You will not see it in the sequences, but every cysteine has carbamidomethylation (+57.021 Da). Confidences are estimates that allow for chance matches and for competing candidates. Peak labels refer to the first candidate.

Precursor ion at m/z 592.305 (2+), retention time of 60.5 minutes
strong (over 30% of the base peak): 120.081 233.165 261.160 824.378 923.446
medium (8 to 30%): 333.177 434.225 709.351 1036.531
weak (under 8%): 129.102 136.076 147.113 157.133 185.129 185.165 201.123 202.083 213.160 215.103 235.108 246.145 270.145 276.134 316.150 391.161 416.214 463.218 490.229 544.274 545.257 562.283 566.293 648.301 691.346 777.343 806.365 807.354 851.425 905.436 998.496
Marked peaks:
imm(F)	120.081
y1-H2O	129.102
y1	147.113
internal LV-CO	185.165
internal LV	213.160
internal VD	215.103
a2	233.165
b2	261.160
internal FQ	276.134
y3-NH3	316.150
y3	333.177
internal DFQ	391.161
y4-H2O	416.214
y4	434.225
internal VDFQ	490.229
y5-H2O	544.274
y5-NH3	545.257
y5	562.283
y6-H2O	691.346
y6	709.351
y7-H2O	806.365
y7-NH3	807.354
y7	824.378
b7	851.425
y8-H2O	905.436
y8	923.446
y9	1036.531
Proposed peptides:
1. FLVDFQTGEK, 0.99
Modifications: none
Formula: C55H82N12O17
Backbone bonds with an ion: 8 of 9
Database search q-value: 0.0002
Precursor neutral mass: 1182.595 Da
Specificity: one end was not made by the enzyme
Order not shown by the fragments: G8-E9

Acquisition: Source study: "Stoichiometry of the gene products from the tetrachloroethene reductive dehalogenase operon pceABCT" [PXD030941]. Proteins were subjected to digestion with trypsin. Acquisition instrument: Orbitrap Exploris 480.